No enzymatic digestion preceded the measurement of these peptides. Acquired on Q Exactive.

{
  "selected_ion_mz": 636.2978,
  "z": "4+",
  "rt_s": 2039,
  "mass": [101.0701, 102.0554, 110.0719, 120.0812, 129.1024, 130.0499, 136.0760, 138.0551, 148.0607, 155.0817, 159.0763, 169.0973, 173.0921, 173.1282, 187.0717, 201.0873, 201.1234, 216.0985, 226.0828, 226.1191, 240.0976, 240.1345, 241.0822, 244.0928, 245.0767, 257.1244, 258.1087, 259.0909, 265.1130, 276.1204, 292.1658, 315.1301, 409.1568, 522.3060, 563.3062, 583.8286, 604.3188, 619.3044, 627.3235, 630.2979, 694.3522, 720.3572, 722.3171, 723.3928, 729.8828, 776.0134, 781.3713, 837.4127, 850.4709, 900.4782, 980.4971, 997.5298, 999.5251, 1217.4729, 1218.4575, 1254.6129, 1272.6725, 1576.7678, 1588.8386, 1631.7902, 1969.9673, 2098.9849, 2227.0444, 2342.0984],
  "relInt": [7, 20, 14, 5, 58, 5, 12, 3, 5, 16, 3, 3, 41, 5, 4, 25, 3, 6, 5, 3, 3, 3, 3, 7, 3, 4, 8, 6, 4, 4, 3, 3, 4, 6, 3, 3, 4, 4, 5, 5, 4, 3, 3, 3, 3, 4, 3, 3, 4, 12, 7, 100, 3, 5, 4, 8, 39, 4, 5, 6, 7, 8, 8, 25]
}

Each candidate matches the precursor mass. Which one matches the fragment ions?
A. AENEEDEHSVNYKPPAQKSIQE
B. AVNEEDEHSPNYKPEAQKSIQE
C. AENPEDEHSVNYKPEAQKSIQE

A (AENEEDEHSVNYKPPAQKSIQE).

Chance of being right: 0.99
Fragment annotation:
| m/z | ion |
|---|---|
| 101.0701 | Q immonium |
| 102.0554 | E immonium |
| 110.0719 | H immonium |
| 130.0499 | y1-H2O |
| 136.0760 | Y immonium |
| 148.0607 | y1 |
| 169.0973 | internal PA |
| 173.0921 | a2 |
| 173.1282 | internal SI-CO |
| 201.0873 | b2 |
| 201.1234 | internal SI |
| 216.0985 | internal EN-CO |
| 226.0828 | internal EN-H2O |
| 244.0928 | internal EN |
| 245.0767 | internal ED |
| 258.1087 | y2-H2O |
| 259.0909 | y2-NH3 |
| 276.1204 | y2 |
| 292.1658 | internal YK |
| 315.1301 | b3 |
| 522.3060 | internal PPAQK |
| 781.3713 | y20(3+) |
| 900.4782 | y8 |
| 980.4971 | y9-NH3 |
| 997.5298 | y9 |
| 1588.8386 | y14 |
| 1969.9673 | y17 |
| 2098.9849 | y18 |
| 2342.0984 | y20 |